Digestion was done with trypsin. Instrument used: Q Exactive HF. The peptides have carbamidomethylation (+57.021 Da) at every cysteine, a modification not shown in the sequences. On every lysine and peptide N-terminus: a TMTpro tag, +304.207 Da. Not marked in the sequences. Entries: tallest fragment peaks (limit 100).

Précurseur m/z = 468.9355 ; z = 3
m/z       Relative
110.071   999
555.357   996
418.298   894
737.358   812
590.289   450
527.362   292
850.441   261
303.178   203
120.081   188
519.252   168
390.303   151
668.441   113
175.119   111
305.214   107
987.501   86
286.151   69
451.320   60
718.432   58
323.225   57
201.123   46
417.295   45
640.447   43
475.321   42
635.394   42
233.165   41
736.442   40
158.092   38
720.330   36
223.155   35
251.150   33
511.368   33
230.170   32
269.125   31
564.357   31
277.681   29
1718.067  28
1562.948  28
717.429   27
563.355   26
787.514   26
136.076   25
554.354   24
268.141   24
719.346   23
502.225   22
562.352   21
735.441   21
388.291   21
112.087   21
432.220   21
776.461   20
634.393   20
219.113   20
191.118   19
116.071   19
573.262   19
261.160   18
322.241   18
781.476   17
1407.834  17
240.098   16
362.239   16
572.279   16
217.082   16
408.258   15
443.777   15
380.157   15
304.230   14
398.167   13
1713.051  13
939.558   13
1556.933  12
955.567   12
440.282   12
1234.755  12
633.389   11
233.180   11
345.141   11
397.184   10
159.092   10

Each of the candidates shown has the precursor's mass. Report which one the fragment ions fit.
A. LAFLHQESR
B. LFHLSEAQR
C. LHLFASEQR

The peptide is LHLFASEQR (C). The b and y ion matches total 5 for A, 6 for B and 13 for C.

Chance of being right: 99%
Peak assignments: 175.119 is y1, 303.178 is y2, 432.220 is y3, 519.252 is y4, 590.289 is y5, 737.358 is y6, 850.441 is y7, 987.501 is y8, 418.298 is b1, 555.357 is b2, 668.441 is b3, 408.258 is b4²⁺, 443.777 is b5²⁺, 158.092 is y1-NH3, 286.151 is y2-NH3, 502.225 is y4-NH3, 572.279 is y5-H2O, 573.262 is y5-NH3, 719.346 is y6-H2O, 720.330 is y6-NH3, 955.567 is b6-H2O, 390.303 is a1, 527.362 is a2, 640.447 is a3, 191.118 is internal FA-CO, 217.082 is internal SE, 219.113 is internal FA, 223.155 is internal HL-CO, 233.165 is internal LF-CO, 251.150 is internal HL, 261.160 is internal LF, 345.141 is internal SEQ, 110.071 is imm. H, 112.087 is imm. R-NH3, 120.081 is imm. F, 305.214 is tag ion